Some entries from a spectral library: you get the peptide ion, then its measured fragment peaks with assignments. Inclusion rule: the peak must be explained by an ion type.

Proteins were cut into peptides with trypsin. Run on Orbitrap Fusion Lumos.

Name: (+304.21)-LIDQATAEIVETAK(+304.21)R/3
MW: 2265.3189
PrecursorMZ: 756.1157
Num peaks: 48
175.119 30 y1
302.134 6 internal TAE
305.214 28 cleaved tag
357.176 7 internal IDQ
390.256 27 y4^2
390.304 28 a1
418.298 100 b1
531.382 51 b2
560.853 19 y7^2
590.394 7 y2-NH3
607.418 7 y2
625.378 7 y8^2
646.409 84 b3
660.890 7 y9^2
678.456 12 y3
750.109 12 p-H2O^3
750.445 19 p-H2O^3 M+1
762.479 13 y4-NH3
774.468 39 b4
779.505 31 y4
802.454 12 y12-NH3^2
802.954 14 y12-NH3^2 M+1
810.964 34 y12^2
811.466 44 y12^2 M+1
845.504 35 b5
868.479 24 y13^2
891.520 16 y5-NH3
908.547 41 y5
925.018 34 y14^2
925.521 44 y14^2 M+1
946.552 21 b6
990.593 13 y6-NH3
1007.615 56 y6
1120.698 31 y7
1146.630 35 b8
1232.723 7 y8-NH3
1249.743 35 y8
1259.715 12 b9
1320.781 34 y9
1358.783 5 b10
1421.826 38 y10
1492.863 26 y11
1603.900 7 y12-NH3
1620.925 15 y12
1735.951 22 y13
1736.950 27 y13 M+1
1849.037 10 y14
1850.037 15 y14 M+1
Probability: 0.99

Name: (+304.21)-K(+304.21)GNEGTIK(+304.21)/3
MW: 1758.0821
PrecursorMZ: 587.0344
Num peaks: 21
305.214 33 cleaved tag
369.262 18 b1^2
397.772 6 b2^2
451.320 100 y1
454.794 16 b3^2
519.316 43 b4^2
564.403 33 y2
581.358 27 p-NH3^3
598.349 69 b6^2
645.886 8 b7-H2O^2
654.890 41 b7^2
665.451 19 y3
722.474 57 y4
851.516 18 y5
908.584 9 b3
965.554 13 y6
1022.577 60 y7
1094.641 9 b5
1195.687 19 b6
1280.778 6 a7
1308.775 15 b7
Probability: 0.99